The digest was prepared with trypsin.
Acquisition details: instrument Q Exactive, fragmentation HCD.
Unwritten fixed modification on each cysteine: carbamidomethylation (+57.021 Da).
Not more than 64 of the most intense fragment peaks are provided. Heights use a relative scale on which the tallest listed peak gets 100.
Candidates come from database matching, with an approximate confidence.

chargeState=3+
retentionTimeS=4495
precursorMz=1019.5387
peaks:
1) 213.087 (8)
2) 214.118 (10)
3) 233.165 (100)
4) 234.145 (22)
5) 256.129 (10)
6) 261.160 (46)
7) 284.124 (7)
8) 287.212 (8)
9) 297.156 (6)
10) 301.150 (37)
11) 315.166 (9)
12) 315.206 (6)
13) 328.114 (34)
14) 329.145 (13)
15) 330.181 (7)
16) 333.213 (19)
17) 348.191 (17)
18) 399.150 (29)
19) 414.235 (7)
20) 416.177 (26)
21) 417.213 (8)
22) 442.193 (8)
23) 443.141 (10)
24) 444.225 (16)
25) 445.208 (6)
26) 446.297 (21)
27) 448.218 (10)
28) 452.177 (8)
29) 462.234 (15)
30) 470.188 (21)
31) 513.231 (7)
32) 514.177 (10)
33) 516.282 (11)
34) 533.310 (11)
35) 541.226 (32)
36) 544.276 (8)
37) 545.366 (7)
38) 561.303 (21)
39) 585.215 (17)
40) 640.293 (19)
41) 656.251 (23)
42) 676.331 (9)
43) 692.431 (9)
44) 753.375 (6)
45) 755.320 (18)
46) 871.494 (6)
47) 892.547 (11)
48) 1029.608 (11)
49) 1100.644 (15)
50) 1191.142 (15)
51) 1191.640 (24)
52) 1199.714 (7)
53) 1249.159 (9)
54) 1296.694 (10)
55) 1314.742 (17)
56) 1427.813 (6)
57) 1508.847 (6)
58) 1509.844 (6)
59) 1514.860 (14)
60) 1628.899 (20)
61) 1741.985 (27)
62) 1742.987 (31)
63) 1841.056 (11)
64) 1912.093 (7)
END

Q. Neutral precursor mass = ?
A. The expression (m/z − 1.00728) × 3 evaluates to 3055.594 Da.

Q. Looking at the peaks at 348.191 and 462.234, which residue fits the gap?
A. The two peaks differ by 114.043; this matches asparagine (N), residue mass 114.043.

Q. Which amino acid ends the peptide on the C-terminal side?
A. K, that is, lysine.

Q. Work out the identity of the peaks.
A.
ion	m/z
int. DP	213.087
int. NV	214.118
a2	233.165
y2	234.145
b2	261.160
int. ISN-H2O	297.156
int. SNV	301.150
int. ISN	315.166
y3-H2O	315.206
int. DPD	328.114
int. NVD	329.145
b3-H2O	330.181
y3	333.213
b3	348.191
int. PDDA	399.150
int. ISNV	414.235
int. SNVD	416.177
int. DPDD	443.141
b4-H2O	444.225
b4-NH3	445.208
y4	446.297
b4	462.234
int. PDDAA	470.188
a5	533.310
int. PDDAAA	541.226
b5-NH3	544.276
y5	545.366
b5	561.303
b6	676.331
y6	692.431
y16²⁺	871.494
y8	892.547
y9	1029.608
y10	1100.644
y23²⁺	1191.142
y23²⁺+i	1191.640
y11	1199.714
y12	1314.742
y13	1427.813
y14	1514.860
y15	1628.899
y16	1741.985
y16+i	1742.987
y17	1841.056
y18	1912.093

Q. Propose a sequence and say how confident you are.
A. FISNVDPDDAAAVLNSIDVAHSIFVLVSK (0.99)

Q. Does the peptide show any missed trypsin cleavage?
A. No missed sites.

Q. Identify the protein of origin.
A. Glucose-6-phosphate isomerase (pgi, C7GBK3), residues 205 to 233.

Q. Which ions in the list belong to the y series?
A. y2, y3, y4, y5, y6, y8, y9, y10, y11, y12, y13, y14, y15, y16, y17, y18 and y23.